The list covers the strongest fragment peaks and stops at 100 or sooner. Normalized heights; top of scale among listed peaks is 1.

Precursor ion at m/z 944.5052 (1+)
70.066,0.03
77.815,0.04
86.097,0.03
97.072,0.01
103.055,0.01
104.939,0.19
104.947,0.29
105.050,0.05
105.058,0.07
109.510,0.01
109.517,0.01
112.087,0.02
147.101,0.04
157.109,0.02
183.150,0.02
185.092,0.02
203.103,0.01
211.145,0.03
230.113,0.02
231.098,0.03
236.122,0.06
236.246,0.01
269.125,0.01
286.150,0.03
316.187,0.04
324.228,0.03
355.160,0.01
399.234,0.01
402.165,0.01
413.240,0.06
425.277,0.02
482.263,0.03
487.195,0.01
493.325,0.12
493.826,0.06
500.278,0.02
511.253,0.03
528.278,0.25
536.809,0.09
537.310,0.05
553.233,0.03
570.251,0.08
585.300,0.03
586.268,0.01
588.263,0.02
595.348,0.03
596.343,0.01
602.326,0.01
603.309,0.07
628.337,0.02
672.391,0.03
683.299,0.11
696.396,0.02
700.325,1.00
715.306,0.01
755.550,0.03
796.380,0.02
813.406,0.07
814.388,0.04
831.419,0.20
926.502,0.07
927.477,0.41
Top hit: REIEGDLL - 0.95
Calculated monoisotopic mass: 943.4975 Da
Cleavages seen: 6 of 7
Source protein: 18S rRNA (guanine-N(7))-methyltransferase (BUD23, O43709)
Species: Homo sapiens
Order not fixed by the main ion series: R1-E2
Fragment annotation:
imm. L/I	86.097
imm. R-NH3	112.087
b2	286.150
b3	399.234
a4	500.278
b4-NH3	511.253
b4	528.278
b5	585.300
b6-NH3	683.299
b6	700.325
b7-NH3	796.380
b7	813.406
p-H2O	926.502
p-NH3	927.477

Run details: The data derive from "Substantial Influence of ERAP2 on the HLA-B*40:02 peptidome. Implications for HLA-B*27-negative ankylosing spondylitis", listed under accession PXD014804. Sample species: Homo sapiens. Conditions of this sample: strain: HMy2.C1R transfected with HLA-B*40:02; material: B lymphoblastoid cells; extract: HLA class I-bound peptides (W6/32 immunoaffinity, acid elution). Prep note: protease digestion skipped. Mass spectrometer: Q Exactive. Fragmentation method: HCD.